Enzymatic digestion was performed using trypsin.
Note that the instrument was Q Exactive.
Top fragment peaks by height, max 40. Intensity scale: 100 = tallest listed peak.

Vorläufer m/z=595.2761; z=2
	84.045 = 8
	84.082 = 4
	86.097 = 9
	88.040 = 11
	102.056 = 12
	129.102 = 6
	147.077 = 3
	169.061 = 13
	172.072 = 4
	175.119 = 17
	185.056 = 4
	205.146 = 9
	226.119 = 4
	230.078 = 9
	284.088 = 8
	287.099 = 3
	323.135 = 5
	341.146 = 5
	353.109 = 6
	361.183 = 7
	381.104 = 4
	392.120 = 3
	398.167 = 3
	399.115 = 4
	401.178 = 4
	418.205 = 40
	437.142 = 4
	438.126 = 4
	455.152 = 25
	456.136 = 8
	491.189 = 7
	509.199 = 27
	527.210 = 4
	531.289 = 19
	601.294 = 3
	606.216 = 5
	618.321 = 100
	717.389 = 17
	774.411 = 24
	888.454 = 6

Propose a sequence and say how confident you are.
#1 EGDNGVSLGGER (prob. 99%)

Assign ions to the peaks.
  84.045 E-H2O immonium
  86.097 L/I immonium
  88.040 D immonium
  102.056 a1
  169.061 b2-H2O
  172.072 int. NG
  175.119 y1
  230.078 int. DN
  284.088 b3-H2O
  287.099 int. GDN
  361.183 y3
  399.115 b4-NH3
  401.178 y4-NH3
  418.205 y4
  455.152 b5-H2O
  456.136 b5-NH3
  531.289 y5
  601.294 y6-NH3
  618.321 y6
  717.389 y7
  774.411 y8
  888.454 y9

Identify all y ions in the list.
y1, y3, y4, y5, y6, y7, y8 and y9.

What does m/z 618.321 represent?
You are looking at y6 at m/z 618.321, which corresponds to the last 6 residues (SLGGER), charge 1+.

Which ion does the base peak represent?
m/z 618.321 is assigned as y6, that is, the last 6 residues (SLGGER), charge 1+.

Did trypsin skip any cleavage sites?
None were missed.